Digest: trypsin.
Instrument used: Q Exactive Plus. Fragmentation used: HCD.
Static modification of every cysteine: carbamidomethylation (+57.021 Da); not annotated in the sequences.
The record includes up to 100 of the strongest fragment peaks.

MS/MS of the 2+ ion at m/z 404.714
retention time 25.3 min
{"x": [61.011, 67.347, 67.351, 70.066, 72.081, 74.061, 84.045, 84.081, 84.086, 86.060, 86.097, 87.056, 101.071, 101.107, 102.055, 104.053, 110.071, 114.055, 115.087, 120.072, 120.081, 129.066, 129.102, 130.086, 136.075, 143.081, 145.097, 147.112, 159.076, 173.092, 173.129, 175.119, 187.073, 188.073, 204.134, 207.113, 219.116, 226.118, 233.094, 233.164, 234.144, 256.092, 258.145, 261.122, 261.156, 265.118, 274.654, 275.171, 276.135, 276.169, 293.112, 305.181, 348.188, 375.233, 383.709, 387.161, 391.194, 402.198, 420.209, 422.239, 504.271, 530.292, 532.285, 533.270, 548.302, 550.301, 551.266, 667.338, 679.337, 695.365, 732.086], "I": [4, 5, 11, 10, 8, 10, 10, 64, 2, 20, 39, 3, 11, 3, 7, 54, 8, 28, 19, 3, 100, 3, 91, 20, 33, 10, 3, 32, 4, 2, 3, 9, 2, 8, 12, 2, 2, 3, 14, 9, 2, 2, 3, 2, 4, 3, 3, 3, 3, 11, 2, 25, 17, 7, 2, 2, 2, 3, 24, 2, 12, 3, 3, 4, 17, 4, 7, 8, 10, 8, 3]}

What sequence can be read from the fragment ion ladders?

The precursor at m/z 404.714, charge 2+, has a neutral mass of 807.413 Da.

y-ion ladder, read starting at the C-terminus, from H2O plus a proton (19.018):
y1 147.112: +128.094 = K
y2 204.134: +57.022 = G
y3 305.181: +101.047 = T
y4 420.209: +115.028 = D
y5 548.302: +128.093 = K
y6 695.365: +147.063 = F
Gap between the last y ion and the whole peptide (MH+): 113.06 = A with the terminal +42.01

Reading the b ions from the N-terminus, with a proton (1.007) as the start:
b1 114.055: +113.048 = A with the terminal +42.01
b2 261.122: +147.067 = F

Match: [Acetyl]-AFKDTGK, calculated mass 807.413 Da.

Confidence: near certain
Peak assignments:
m/z 74.061: imm. T
m/z 84.081: imm. K-17
m/z 86.060: a1
m/z 101.107: imm. K
m/z 114.055: b1
m/z 120.081: imm. F
m/z 129.102: y1-18
m/z 130.086: y1-17
m/z 147.112: y1
m/z 204.134: y2
m/z 261.122: b2
m/z 274.654: y5^2
m/z 305.181: y3
m/z 348.188: y6^2
m/z 391.194: int. FKD
m/z 402.198: y4-18
m/z 420.209: y4
m/z 530.292: y5-18
m/z 548.302: y5
m/z 695.365: y6